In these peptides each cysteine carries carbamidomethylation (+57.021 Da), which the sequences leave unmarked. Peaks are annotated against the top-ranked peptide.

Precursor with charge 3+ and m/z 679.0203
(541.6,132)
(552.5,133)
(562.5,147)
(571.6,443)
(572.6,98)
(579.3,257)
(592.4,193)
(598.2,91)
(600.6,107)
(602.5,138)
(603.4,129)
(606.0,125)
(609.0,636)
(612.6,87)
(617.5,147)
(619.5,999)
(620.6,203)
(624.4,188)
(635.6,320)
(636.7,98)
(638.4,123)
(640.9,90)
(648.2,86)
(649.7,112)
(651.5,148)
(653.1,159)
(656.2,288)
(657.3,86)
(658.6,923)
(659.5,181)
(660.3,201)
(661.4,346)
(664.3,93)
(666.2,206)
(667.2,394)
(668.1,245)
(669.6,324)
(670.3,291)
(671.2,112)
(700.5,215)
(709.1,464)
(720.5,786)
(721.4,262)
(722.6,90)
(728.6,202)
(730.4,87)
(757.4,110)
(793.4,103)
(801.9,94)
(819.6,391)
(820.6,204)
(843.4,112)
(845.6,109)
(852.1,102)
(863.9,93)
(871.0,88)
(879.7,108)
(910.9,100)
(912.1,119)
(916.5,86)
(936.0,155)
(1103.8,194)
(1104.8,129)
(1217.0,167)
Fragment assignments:
| m/z | ion |
|---|---|
| 552.5 | b(11)++ |
| 562.5 | y(5) |
| 602.5 | y(6)-NH3 or b(6)-NH3 |
| 609.0 | b(12)++ |
| 619.5 | y(6) |
| 620.6 | y(6) isotope |
| 658.6 | b(13)++ |
| 709.1 | y(14)++ or b(14)++ |
| 720.5 | y(7) |
| 721.4 | y(7) isotope |
| 801.9 | y(16)++ |
| 819.6 | y(8) |
| 820.6 | y(8) isotope |
| 852.1 | y(17)++ |
Proposed sequence: ANFTNANLEGALVTGNTSLK
Reliability: high
Modified residues: none | Molecular formula: C87H143N25O31 | Calculated monoisotopic mass: 2034.0382 Da | Precursor mass error: +0.4 ppm | Cleavages seen: 7 of 19 | Precursor neutral mass: 2034.039 Da

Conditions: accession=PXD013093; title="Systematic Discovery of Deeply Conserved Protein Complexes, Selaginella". The sample comes from Selaginella moellendorffii. Experimental condition: run type: fraction series; material: green tissue; extract: native protein extract, size exclusion chromatography; fraction: SEC fraction 30. The proteins had been digested by trypsin. These spectra were measured on Orbitrap Fusion Lumos. The fragment scans are low resolution (about ±0.5 m/z).